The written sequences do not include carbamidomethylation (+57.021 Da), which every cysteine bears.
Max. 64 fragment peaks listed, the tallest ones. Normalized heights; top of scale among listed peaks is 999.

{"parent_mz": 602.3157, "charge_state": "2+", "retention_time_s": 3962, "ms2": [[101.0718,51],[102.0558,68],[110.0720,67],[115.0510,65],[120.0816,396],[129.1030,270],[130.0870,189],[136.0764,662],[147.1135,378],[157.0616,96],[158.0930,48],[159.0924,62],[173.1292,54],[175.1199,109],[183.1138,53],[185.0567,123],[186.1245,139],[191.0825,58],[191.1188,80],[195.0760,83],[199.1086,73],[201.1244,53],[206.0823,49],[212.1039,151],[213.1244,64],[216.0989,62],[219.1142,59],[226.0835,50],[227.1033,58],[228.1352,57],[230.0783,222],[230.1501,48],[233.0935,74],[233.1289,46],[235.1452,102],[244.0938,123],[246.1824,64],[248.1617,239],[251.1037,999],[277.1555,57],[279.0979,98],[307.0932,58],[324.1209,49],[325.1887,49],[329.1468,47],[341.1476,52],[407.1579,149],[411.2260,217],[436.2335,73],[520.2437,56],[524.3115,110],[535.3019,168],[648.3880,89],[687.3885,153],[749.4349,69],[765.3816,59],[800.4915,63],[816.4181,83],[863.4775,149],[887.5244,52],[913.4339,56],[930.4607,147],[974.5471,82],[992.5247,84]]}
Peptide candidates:
  NPENTIVNFR (very high)
PTMs: none; Calculated monoisotopic mass: 1202.6044 Da; Error: +10.3 ppm; Explained intensity: 20%; Protein: Ssz1p (SSZ1, Q5A678); Residues: 60-69; Observed mass: 1202.617 Da
What each peak is: 175.1199 (y1) | 436.2335 (y3) | 535.3019 (y4) | 648.3880 (y5) | 749.4349 (y6) | 863.4775 (y7) | 992.5247 (y8) | 212.1039 (b2) | 341.1476 (b3) | 158.0930 (y1-NH3) | 195.0760 (b2-NH3) | 324.1209 (b3-NH3) | 102.0558 (imm(E)) | 120.0816 (imm(F))

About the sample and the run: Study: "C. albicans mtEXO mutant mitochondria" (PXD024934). This sample is of Candida albicans origin. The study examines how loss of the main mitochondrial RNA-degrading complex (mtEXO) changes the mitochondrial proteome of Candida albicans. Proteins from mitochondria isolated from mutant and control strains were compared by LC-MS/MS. The sample: material: isolated mitochondria; extract: FASP trypsin digest. Enzymatic digestion was performed using trypsin. Instrument: LTQ Orbitrap Elite; fragmentation: HCD.